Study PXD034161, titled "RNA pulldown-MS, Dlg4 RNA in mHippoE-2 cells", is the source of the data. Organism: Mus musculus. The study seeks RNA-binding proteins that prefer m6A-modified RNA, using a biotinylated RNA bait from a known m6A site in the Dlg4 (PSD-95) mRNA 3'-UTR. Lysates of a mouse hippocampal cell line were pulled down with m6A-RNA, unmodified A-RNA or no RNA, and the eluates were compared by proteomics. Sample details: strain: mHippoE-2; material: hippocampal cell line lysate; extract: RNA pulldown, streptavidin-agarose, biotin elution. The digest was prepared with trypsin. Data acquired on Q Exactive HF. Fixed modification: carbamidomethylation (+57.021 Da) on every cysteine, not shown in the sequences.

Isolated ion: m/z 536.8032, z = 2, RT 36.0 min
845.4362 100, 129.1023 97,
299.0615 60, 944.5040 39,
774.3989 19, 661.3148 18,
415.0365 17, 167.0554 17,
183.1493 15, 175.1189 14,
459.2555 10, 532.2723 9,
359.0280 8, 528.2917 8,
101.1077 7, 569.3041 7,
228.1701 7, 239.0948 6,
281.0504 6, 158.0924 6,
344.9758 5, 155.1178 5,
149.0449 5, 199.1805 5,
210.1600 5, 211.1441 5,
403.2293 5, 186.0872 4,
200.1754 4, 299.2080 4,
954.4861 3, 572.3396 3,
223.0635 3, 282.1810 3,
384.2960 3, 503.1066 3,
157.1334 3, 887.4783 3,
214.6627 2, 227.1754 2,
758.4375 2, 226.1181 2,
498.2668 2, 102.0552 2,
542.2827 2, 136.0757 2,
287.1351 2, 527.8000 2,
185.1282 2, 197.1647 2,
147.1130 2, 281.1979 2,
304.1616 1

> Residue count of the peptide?
Residues: 9.

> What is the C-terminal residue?
The residue is arginine (R).

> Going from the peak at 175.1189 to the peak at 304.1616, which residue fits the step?
The gap comes to 129.0427. The residue that fits is glutamate (E), residue mass 129.0426.

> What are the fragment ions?
175.1189 is y1 +R, 304.1616 is y2 +E, 403.2293 is y3 +V, 532.2723 is y4 +E, 661.3148 is y5 +E, 774.3989 is y6 +L, 845.4362 is y7 +A, 944.5040 is y8 +V, 228.1701 is b2 +KV, 299.2080 is b3 +A, 158.0924 is y1-17, 287.1351 is y2-17, 210.1600 is b2-18, 211.1441 is b2-17, 281.1979 is b3-18, 282.1810 is b3-17, 101.1077 is a1, 200.1754 is a2, 527.8000 is p-18(2+), 528.2917 is p-17(2+), 157.1334 is int AL-28, 185.1282 is int AL, 102.0552 is imm E

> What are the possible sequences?
KVALEEVER, 0.99

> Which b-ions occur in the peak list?
b2 and b3.